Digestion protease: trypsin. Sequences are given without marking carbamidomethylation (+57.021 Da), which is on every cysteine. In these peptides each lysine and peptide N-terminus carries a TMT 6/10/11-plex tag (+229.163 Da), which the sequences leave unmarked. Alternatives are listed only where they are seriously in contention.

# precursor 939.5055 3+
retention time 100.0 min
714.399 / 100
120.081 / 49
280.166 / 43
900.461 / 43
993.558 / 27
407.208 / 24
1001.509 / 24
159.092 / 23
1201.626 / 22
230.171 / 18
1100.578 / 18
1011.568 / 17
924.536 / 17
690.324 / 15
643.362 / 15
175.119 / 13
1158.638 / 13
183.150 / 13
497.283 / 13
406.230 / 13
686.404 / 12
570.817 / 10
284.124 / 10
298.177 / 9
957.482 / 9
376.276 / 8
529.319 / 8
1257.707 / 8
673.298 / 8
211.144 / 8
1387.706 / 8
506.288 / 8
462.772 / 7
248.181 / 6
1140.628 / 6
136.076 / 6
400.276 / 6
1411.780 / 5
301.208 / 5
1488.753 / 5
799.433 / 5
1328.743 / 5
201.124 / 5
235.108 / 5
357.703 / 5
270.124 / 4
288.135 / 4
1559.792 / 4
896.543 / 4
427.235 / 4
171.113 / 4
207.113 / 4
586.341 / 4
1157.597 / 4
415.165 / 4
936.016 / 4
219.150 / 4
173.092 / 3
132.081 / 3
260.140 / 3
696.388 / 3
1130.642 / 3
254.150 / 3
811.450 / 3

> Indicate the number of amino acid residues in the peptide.
Length: 25 residues.

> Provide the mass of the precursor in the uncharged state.
The value is 2815.495 Da, the product of (m/z − 1.00728) and 3.

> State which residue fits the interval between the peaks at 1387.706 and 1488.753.
Here the gap is 101.047, a match for threonine (T) with its residue mass of 101.048.

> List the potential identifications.
AVEGGAPISFVATWTVTPLPADMTR
Certainty: 0.99

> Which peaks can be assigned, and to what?
175.119 y1; 407.208 y3; 690.324 y6; 900.461 y8; 1001.509 y9; 1100.578 y10; 1201.626 y11; 1387.706 y12; 1488.753 y13; 1559.792 y14; 301.208 b1; 400.276 b2; 529.319 b3; 586.341 b4; 643.362 b5; 714.399 b6; 811.450 b7; 924.536 b8; 1011.568 b9; 1158.638 b10; 1257.707 b11; 1328.743 b12; 288.135 y5-H2O 2+; 673.298 y6-NH3; 696.388 b6-H2O; 993.558 b9-H2O; 1140.628 b10-H2O; 1411.780 b13-H2O; 686.404 a6; 896.543 a8; 1130.642 a10; 171.113 internal VA; 173.092 internal AT; 183.150 internal PI-CO; 201.124 internal IS; 207.113 internal SF-CO; 211.144 internal PI; 235.108 internal SF; 280.166 internal PIS-H2O; 284.124 internal PAD; 298.177 internal PIS; 415.165 internal PADM; 120.081 imm(F); 159.092 imm(W); 230.171 cleaved tag

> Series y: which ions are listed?
y1, y3, y6, y8, y9, y10, y11, y12, y13 and y14.

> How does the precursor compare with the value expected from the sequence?
Error +5.9 ppm vs. calculated m/z 939.5000.